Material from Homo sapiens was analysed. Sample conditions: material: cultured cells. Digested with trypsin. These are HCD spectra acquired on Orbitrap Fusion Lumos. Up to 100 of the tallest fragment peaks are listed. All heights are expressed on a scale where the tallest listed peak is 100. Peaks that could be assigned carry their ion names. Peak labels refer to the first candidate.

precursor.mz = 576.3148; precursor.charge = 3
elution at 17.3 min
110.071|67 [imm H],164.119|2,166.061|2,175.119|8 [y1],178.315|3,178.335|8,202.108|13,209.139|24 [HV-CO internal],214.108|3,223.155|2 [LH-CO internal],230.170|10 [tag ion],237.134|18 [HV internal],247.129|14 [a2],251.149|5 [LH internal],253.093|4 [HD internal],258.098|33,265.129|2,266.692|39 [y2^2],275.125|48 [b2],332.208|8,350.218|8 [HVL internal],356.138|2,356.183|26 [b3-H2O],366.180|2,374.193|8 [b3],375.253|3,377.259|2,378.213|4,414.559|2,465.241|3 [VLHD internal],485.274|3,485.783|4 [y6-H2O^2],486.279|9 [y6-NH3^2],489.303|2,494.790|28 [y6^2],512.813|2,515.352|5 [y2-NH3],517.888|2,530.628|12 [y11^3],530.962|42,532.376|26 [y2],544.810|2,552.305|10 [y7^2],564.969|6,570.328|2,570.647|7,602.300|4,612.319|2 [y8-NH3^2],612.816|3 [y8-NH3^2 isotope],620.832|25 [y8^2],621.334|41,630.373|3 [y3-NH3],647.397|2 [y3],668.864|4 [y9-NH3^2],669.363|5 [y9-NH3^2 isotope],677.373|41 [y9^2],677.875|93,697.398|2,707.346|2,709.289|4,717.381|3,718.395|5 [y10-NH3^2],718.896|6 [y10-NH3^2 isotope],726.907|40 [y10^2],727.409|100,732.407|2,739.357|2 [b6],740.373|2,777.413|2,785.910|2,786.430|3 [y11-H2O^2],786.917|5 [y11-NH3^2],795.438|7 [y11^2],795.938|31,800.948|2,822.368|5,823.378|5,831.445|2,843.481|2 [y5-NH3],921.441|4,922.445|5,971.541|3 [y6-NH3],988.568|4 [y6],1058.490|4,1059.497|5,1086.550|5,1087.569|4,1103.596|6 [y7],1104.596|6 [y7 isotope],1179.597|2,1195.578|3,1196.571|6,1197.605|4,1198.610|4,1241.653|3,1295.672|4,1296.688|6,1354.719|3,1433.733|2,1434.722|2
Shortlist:
1) HHVLHDQNVDK(+229.16)R, probability 99%
PTMs: a TMT 6/10/11-plex tag on K11 | Chemical formula: C71[13C]4H120N25[15N]O21 | Calculated monoisotopic mass: 1725.9226 Da | Explained intensity: 51% | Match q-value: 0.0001 | Protein's organism: Homo sapiens | Precursor neutral mass: 1725.923 Da